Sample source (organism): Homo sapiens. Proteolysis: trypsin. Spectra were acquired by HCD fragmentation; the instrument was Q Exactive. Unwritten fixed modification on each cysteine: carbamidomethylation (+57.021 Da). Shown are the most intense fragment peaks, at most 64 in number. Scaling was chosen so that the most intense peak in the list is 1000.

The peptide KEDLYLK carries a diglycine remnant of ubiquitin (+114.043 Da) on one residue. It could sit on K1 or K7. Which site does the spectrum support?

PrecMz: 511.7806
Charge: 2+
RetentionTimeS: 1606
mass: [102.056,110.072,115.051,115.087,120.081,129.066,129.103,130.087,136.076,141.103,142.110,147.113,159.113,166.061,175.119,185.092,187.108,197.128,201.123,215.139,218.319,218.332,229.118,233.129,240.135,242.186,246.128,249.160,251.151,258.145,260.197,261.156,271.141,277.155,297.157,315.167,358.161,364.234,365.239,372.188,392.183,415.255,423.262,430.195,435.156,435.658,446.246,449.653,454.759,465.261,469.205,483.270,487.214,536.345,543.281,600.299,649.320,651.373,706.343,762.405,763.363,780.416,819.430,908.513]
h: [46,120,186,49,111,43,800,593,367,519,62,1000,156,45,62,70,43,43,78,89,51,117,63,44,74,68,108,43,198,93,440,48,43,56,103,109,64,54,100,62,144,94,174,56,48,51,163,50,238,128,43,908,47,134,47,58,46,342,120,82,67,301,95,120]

So it is K1: K[+114.0429]EDLYLK. The fragment evidence, y1 at 147.113, y2 at 260.197 and y5 at 651.373, agrees with K1 but not with K7.

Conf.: confident, 99%
Labelled peaks: [(102.056, "immonium E"), (129.103, "y1-H2O"), (130.087, "y1-NH3"), (136.076, "immonium Y"), (147.113, "y1"), (242.186, "y2-H2O"), (260.197, "y2"), (358.161, "internal EDL"), (372.188, "b2"), (392.183, "internal DLY"), (423.262, "y3"), (469.205, "b3-H2O"), (487.214, "b3"), (536.345, "y4"), (600.299, "b4"), (651.373, "y5"), (762.405, "y6-H2O"), (763.363, "b5"), (780.416, "y6")]